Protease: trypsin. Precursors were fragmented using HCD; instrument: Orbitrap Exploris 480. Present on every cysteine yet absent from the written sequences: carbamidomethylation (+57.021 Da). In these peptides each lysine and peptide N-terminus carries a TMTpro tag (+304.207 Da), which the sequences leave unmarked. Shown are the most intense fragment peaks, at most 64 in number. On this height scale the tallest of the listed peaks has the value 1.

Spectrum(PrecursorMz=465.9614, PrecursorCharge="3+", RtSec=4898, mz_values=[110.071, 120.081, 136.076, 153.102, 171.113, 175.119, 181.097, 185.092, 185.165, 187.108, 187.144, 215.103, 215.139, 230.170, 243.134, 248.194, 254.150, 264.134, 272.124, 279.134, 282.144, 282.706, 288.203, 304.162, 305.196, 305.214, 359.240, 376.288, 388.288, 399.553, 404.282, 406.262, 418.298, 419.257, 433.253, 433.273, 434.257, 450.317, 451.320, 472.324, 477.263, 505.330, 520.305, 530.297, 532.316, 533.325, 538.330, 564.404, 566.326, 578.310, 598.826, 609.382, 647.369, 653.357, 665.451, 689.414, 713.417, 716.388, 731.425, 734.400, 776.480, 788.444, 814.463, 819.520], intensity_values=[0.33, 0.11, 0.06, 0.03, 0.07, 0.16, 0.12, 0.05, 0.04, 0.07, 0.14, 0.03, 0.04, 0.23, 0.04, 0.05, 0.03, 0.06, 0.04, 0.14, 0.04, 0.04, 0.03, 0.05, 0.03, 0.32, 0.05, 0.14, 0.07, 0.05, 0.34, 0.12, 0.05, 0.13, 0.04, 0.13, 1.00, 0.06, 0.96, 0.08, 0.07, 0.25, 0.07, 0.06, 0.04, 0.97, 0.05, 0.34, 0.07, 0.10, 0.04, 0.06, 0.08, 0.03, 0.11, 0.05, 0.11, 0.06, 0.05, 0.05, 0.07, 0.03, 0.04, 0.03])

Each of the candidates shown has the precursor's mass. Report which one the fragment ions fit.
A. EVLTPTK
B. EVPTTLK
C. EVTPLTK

Answer B: EVPTTLK.

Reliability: 95%
Ions assigned:
y1 451.32
y2 564.40
y2^2 282.71
y3 665.45
b1 434.26
b2 533.33
b4 731.43
b4-H2O 713.42
b5-H2O 814.46
a1 406.26
a2 505.33
internal-TL-CO 187.14
internal-TL 215.14
intact tag 305.21
Probably mixed in: GDTPLHIAIR [z=3] - y1 175.12, y2 288.20, y3 359.24, y4 472.32, b2 477.26, b3 578.31, y5 609.38, b5 788.44, y7 819.52